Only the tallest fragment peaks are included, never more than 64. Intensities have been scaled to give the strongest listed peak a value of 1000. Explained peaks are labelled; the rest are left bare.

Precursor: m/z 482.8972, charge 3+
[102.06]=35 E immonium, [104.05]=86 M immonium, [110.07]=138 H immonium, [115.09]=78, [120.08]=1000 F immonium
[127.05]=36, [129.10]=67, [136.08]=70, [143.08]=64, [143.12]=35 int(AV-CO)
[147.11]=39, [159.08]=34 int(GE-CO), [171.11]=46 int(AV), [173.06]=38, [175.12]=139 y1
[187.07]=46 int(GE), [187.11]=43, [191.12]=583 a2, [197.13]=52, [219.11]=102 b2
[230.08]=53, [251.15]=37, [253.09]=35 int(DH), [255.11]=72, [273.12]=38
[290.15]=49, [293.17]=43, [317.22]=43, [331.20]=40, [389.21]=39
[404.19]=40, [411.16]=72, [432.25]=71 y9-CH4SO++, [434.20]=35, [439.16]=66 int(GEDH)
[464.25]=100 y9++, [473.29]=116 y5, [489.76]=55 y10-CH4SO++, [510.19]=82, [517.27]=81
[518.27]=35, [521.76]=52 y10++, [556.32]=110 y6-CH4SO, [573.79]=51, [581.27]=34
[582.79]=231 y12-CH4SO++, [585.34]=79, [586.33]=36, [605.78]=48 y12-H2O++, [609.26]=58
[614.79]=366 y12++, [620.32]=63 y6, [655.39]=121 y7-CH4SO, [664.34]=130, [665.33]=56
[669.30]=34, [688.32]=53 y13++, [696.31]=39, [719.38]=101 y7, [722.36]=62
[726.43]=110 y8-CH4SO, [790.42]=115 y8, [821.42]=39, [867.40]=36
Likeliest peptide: AFGEDHAVM(+15.99)GGLAR (0.99)
Explained intensity: 68%
Bonds covered: 9 of 13
Protein: Acetyl-coenzyme A carboxylase carboxyl transferase subunit alpha (accA, A1B4I6)
Position in protein: 90-103
Neutral mass: 1445.670 Da
Order taken from the database: G3-E4, G10-A13
Likely also present: GDGAFLNDR, 2+, precursor 482.73. Ions: b2 173.06, b3 230.08, y2 290.15, y3 404.19, y4 517.27, y5 664.34

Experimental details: Sample species: Paracoccus denitrificans SD1. Sample details: material: cells. The sample was digested using trypsin. Instrument used: Orbitrap Exploris 480. Fragmentation used: HCD.